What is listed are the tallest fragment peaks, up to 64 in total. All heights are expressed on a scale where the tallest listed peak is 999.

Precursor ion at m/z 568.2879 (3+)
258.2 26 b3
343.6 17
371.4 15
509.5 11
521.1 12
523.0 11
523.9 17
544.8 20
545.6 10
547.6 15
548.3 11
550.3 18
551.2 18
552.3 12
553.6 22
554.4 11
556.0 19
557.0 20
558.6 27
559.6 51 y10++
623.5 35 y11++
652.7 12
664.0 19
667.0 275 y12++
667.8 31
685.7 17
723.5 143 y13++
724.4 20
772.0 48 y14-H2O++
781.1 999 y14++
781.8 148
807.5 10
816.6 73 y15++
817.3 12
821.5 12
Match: AADLSQALAEEEEKAK
Estimated probability: 0.90
Modifications: none
Elemental formula: C71H119N19O29
Calculated monoisotopic mass: 1701.8421 Da
Precursor error: -0.1 ppm
Bonds covered: 6 of 15
Source protein: Myosin heavy chain, non-muscle (BEMITA_LOCUS4363, A0A9P0CAJ2)
Protein positions: 1007-1022
Organism: Bemisia tabaci
Observed mass: 1701.842 Da
Residues the ladder does not order: A7-K16

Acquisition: Sample species: Bemisia tabaci. Recorded for this sample: material: whole adult insects; medium: cotton seedlings. Proteins were subjected to digestion with trypsin. Note that the instrument was LTQ Orbitrap Velos. MS2 resolution: low (0.5 m/z tolerance).